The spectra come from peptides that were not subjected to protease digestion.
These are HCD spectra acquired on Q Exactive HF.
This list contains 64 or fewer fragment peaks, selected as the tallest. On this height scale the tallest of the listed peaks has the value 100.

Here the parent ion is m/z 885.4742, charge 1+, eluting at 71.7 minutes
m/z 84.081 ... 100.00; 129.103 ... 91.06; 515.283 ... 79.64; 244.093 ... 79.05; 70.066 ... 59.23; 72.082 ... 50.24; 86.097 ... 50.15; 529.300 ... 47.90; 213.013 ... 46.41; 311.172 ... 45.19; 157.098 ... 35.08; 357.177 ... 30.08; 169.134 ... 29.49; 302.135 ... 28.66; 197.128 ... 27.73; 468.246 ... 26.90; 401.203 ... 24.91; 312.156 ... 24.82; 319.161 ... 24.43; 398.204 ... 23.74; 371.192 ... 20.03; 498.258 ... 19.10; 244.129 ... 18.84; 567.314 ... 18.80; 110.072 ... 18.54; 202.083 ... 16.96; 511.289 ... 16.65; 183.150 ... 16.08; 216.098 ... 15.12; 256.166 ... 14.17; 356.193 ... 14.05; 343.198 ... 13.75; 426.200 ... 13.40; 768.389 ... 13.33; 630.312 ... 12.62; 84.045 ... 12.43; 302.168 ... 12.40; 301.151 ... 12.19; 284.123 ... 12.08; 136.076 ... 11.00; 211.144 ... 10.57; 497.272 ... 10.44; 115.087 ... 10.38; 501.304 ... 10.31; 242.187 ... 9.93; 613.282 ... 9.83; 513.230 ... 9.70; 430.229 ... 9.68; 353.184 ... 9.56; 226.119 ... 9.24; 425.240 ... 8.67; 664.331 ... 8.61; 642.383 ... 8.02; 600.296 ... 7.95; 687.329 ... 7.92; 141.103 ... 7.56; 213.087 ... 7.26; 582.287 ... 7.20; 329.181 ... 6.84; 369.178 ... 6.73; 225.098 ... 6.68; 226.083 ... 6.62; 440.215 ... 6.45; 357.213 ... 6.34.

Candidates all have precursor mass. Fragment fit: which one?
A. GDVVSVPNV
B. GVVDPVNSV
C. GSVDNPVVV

B - GVVDPVNSV. Matched ions (b and y): 4 for A, 9 for B and 2 for C.

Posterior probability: 99%
Peaks accounted for: imm. P (70.066) | imm. V (72.082) | a2 (129.103) | b2 (157.098) | b3 (256.166) | y3-H2O (301.151) | PVN internal (311.172) | VDP internal (312.156) | y3 (319.161) | a4 (343.198) | b4-H2O (353.184) | b4 (371.192) | PVNS internal (398.204) | y4-NH3 (401.203) | DPVN internal (426.200) | b5 (468.246) | y5-H2O (497.272) | y5-NH3 (498.258) | y5 (515.283) | b6 (567.314) | y6-NH3 (613.282) | y6 (630.312) | b7-NH3 (664.331) | b8 (768.389)